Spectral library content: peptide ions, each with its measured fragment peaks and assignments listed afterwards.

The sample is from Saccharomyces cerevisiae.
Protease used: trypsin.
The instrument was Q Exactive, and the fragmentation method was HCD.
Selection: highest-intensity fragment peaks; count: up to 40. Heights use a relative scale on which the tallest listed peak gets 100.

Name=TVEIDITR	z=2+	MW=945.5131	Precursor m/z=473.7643
idx	m/e	norm. int.	Annotation
1	70.066	10
2	72.081	11	imm(V)
3	74.061	5	a1
4	84.045	4	imm(E-H2O)
5	84.081	5
6	86.097	23	imm(L/I)
7	97.382	2
8	101.071	5
9	102.055	2	imm(E)
10	104.053	18
11	110.072	4
12	120.081	3
13	128.107	4
14	129.102	9
15	130.086	4
16	136.076	5
17	147.113	5
18	173.128	100	a2
19	175.119	7	y1
20	183.112	2	b2-H2O
21	201.123	28	b2
22	208.096	5
23	215.138	2	int. IT
24	252.123	8
25	276.167	4	y2
26	322.679	16
27	324.178	2
28	330.166	4	b3
29	342.192	2
30	374.228	4
31	389.249	9	y3
32	409.183	2
33	414.194	6
34	457.199	18
35	504.276	8	y4
36	547.298	6
37	617.361	13	y5
38	644.348	15
39	728.394	5	y6-H2O
40	746.402	44	y6
How sure: 99%

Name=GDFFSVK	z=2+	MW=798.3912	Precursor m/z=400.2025
idx	m/e	norm. int.	Annotation
1	70.066	11
2	72.081	15	imm(V)
3	84.045	5
4	84.081	13	imm(K-NH3)
5	86.097	92
6	91.055	5
7	101.071	6
8	102.055	4
9	120.081	100	imm(F)
10	127.050	41
11	129.102	27	y1-H2O
12	130.086	18	y1-NH3
13	136.075	49
14	145.061	7	a2
15	147.112	36	y1
16	159.112	5
17	173.055	16	b2
18	173.128	66
19	201.123	22
20	233.164	7
21	235.108	7
22	242.149	6
23	244.166	22
24	246.180	6	y2
25	260.197	12
26	265.117	6
27	267.150	6
28	274.118	4
29	277.115	4
30	293.111	4
31	333.213	26	y3
32	357.248	4
33	364.165	4	int. FFS-H2O
34	382.174	6	int. FFS
35	474.273	4
36	480.281	23	y4
37	513.350	5
38	538.268	4
39	598.392	12
40	627.346	14	y5
How sure: 99%